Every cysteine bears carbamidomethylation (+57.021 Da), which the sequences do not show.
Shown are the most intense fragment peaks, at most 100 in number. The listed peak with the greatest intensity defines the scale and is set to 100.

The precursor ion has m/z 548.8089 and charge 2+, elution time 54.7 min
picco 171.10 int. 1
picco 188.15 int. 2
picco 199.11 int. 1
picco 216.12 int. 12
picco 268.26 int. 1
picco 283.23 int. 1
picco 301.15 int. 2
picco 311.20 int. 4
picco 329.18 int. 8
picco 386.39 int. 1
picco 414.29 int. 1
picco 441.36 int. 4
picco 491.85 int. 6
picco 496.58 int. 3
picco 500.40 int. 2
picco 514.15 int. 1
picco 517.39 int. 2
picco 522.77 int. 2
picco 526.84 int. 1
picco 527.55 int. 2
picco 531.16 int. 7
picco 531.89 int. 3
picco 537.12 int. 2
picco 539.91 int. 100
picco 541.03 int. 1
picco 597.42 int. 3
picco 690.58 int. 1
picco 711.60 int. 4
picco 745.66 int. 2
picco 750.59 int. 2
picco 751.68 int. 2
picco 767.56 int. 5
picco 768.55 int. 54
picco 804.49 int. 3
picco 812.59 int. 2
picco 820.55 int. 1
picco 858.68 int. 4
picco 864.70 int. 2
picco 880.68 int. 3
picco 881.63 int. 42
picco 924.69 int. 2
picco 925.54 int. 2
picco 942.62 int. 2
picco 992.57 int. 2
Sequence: NTLGNTDIIK[+8.0142]
Confidence: very strong, 99%
Mods: a heavy SILAC label on K10
Formula: C40[13C]6H81N11[15N]2O17
Backbone bonds with an ion: 6 of 9
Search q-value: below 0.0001
Species: Staphylococcus aureus
Neutral mass: 1095.603 Da
Order taken from the database: D7-K10
Peak labels:
- 188.15: a2
- 216.12: b2
- 311.20: b3-H2O
- 329.18: b3
- 441.36: y8++
- 491.85: y9++
- 496.58: y4
- 539.91: prec-H2O++
- 597.42: y5
- 711.60: y6
- 768.55: y7
- 881.63: y8
- 924.69: b9-H2O

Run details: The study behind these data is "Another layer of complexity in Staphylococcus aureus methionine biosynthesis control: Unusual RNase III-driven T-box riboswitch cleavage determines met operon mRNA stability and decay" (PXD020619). The biological source of the sample is Staphylococcus aureus subsp. aureus str. Newman. Peptides were generated by digestion with trypsin. Tandem mass spectra were obtained by CID. Fragment tolerance: 0.5 m/z.